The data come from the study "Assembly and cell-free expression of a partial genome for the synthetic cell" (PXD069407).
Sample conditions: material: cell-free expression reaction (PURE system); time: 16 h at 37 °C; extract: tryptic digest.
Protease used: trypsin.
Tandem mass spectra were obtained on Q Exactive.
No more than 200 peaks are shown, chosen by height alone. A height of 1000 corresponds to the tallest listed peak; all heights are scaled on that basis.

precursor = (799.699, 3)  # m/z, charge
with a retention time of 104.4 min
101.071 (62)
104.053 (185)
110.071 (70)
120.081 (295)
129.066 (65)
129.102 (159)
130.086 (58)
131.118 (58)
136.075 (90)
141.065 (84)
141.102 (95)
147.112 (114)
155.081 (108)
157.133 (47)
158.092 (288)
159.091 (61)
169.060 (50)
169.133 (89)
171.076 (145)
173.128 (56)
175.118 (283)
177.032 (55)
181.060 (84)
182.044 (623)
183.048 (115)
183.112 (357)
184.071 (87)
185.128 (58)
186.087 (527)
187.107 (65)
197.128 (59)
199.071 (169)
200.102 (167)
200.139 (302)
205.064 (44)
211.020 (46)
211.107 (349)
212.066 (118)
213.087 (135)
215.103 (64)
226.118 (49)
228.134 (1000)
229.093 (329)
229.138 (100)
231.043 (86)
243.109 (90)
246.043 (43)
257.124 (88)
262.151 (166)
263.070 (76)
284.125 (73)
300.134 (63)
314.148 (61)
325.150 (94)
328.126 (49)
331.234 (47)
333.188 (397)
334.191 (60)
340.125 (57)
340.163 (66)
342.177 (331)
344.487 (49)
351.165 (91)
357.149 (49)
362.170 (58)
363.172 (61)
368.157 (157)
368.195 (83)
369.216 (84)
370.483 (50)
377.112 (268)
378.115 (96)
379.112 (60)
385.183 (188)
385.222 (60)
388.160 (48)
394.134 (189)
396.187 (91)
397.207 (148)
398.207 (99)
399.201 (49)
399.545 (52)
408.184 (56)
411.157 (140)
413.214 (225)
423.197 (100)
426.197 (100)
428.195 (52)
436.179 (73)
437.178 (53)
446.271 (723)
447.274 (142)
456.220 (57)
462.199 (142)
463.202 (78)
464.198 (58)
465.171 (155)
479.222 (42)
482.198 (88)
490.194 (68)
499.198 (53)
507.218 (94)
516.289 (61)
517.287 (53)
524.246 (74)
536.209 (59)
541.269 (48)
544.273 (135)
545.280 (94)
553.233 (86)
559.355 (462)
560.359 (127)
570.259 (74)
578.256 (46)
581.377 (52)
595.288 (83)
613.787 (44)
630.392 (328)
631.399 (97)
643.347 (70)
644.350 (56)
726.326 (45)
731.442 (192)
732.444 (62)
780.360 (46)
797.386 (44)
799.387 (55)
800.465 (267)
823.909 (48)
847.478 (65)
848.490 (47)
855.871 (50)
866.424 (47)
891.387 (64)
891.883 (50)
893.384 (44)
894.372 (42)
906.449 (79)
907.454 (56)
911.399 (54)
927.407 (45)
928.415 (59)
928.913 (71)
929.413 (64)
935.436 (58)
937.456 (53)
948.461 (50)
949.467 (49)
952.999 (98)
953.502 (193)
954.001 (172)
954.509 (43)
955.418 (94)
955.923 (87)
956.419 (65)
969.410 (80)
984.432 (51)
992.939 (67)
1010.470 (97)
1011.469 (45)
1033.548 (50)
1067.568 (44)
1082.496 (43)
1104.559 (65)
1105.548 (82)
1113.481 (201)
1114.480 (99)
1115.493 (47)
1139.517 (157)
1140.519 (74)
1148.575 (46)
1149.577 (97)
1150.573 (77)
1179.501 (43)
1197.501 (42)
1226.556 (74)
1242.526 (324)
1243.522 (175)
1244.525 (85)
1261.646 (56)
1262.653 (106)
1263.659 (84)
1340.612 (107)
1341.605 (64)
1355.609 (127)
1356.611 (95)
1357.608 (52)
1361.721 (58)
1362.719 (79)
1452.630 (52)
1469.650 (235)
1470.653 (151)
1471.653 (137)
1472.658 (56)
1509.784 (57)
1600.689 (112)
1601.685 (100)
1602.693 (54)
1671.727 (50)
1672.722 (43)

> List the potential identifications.
INNAGAANAMNLCC(gsh)TALLASR
Confidence in the match: 0.90

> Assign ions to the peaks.
101.071 -> internal-AG-CO | 104.053 -> imm M | 129.066 -> internal-AG | 157.133 -> internal-AL-CO | 158.092 -> y1-NH3 | 175.118 -> y1 | 185.128 -> internal-AL | 186.087 -> internal-NA | 200.102 -> internal-AGA | 200.139 -> a2 | 211.107 -> b2-NH3 | 228.134 -> b2 | 229.093 -> internal-NN | 229.138 -> b2 isotope | 243.109 -> internal-NAG | 257.124 -> internal-AAN | 262.151 -> y2 | 314.148 -> internal-NAGA | 325.150 -> b3-NH3 | 333.188 -> y3 | 334.191 -> y3 isotope | 342.177 -> b3 | 357.149 -> internal-NNAG | 385.222 -> a4 | 396.187 -> b4-NH3 | 413.214 -> b4 | 446.271 -> y4 | 447.274 -> y4 isotope | 524.246 -> b6-NH3 | 541.269 -> b6 | 559.355 -> y5 | 560.359 -> y5 isotope | 570.259 -> y8^2+ | 595.288 -> b7-NH3 | 630.392 -> y6 | 631.399 -> y6 isotope | 726.326 -> y11-H2O^2+ | 731.442 -> y7 | 732.444 -> y7 isotope | 780.360 -> b9-NH3 | 797.386 -> b9 | 893.384 -> y14^2+ | 911.399 -> b10-NH3 | 955.418 -> y16-H2O^2+ | 955.923 -> y16-H2O^2+ isotope | 956.419 -> y16-H2O^2+ 2nd isotope | 984.432 -> y17-NH3^2+ | 992.939 -> y17^2+ | 1139.517 -> y8 | 1140.519 -> y8 isotope | 1242.526 -> y9 | 1243.522 -> y9 isotope | 1244.525 -> y9 2nd isotope | 1355.609 -> y10 | 1356.611 -> y10 isotope | 1357.608 -> y10 2nd isotope | 1452.630 -> y11-NH3 | 1469.650 -> y11 | 1470.653 -> y11 isotope | 1471.653 -> y11 2nd isotope | 1472.658 -> y11 3rd isotope | 1600.689 -> y12 | 1601.685 -> y12 isotope | 1602.693 -> y12 2nd isotope | 1671.727 -> y13 | 1672.722 -> y13 isotope

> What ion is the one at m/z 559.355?
The identity of the m/z 559.355 peak is y5: the last 5 residues (LLASR), charge 1+.

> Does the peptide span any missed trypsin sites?
No.